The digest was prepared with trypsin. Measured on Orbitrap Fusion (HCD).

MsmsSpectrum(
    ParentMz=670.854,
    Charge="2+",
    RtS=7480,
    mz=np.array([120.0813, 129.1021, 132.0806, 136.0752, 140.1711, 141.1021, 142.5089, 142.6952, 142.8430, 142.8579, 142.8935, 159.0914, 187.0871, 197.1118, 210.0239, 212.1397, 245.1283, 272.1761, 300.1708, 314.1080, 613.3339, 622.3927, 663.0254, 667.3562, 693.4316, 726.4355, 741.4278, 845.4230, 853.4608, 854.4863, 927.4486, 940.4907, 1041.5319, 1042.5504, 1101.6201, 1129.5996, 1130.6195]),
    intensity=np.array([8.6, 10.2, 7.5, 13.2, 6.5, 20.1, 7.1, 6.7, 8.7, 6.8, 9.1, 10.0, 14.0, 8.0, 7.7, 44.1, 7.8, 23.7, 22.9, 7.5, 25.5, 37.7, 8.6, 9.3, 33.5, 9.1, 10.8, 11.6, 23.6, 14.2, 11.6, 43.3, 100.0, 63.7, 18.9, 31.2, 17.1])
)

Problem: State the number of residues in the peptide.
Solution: It contains 11 residues.

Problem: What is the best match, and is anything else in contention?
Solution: LWTSC(+57.02)APLNIR(+10.01) - firm, 99%

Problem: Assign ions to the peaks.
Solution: 159.09 is Imm-W | 272.18 is a2 | 300.17 is b2 | 622.39 is y5 | 693.43 is y6 | 853.46 is y7 | 940.49 is y8 | 1041.53 is y9

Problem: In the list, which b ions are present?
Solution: b2.

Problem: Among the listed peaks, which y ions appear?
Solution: y5, y6, y7, y8 and y9.